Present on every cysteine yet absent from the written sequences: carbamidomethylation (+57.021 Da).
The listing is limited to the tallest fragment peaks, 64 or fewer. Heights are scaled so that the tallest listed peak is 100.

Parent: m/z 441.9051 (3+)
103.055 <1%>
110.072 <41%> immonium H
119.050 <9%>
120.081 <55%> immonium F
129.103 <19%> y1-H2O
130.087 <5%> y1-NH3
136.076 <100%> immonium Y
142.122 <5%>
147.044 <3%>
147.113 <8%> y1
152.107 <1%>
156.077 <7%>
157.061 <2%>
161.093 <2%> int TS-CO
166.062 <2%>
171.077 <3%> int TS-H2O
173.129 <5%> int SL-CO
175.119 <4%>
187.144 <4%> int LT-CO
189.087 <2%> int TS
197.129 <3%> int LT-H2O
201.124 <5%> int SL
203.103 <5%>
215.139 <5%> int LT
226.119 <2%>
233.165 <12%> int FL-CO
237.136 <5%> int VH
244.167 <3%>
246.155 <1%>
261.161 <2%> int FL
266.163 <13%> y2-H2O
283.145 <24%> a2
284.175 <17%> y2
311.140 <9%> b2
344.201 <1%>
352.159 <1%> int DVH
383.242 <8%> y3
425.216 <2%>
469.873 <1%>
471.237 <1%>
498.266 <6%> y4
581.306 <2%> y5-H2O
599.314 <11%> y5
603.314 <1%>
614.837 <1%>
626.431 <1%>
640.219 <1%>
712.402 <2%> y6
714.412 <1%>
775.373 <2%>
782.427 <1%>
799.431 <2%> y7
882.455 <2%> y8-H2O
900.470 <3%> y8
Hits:
1) YFLTSLTDVHK [firm, 99%]
Modifications: none
Calculated monoisotopic mass: 1322.6871 Da
Mass error: +4.8 ppm
Share of listed intensity explained: 86%
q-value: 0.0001
Observed mass: 1322.693 Da
Residues whose order the peaks leave open: Y1-F2

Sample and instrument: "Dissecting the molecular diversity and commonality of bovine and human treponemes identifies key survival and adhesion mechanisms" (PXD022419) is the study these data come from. The digest was prepared with trypsin. Instrument used: Q Exactive.